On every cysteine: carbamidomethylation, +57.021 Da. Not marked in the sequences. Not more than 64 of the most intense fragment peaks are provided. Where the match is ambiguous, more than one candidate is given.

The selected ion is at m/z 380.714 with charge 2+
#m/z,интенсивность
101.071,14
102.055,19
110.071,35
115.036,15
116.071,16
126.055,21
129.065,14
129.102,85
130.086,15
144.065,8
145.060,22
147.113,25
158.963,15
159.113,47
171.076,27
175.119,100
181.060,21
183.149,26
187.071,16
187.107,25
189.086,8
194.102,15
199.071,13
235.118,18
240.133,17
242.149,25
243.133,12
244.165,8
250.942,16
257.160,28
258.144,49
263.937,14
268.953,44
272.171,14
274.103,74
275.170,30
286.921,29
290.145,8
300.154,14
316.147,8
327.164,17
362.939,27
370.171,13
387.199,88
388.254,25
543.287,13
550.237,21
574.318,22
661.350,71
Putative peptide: VSGELQK 0.90 or ADSVLQK 0.10
The fragments do not clearly separate these candidates.
Modifications: none
Formula: C32H57N9O12
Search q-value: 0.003
Protein match: 14 kDa phosphohistidine phosphatase (Phpt1, A6JT83)
Residues: 59-65
Taxon: Rattus norvegicus
Measured neutral mass: 759.413 Da
Order taken from the database: G3-E4
Peak assignments (top candidate): y1 = 147.113 | y2 = 275.170 | y3 = 388.254 | y5 = 574.318 | y6 = 661.350 | b2 = 187.107 | y1-H2O = 129.102 | y1-NH3 = 130.086 | y2-H2O = 257.160 | y2-NH3 = 258.144 | a2 = 159.113 | int(SGE) = 274.103 | int(GEL) = 300.154 | imm. Q = 101.071 | imm. E = 102.055

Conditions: Derived from Rattus norvegicus. Sample conditions: method: nanoLC-MS/MS, data-dependent acquisition, label-free. Protease used: trypsin.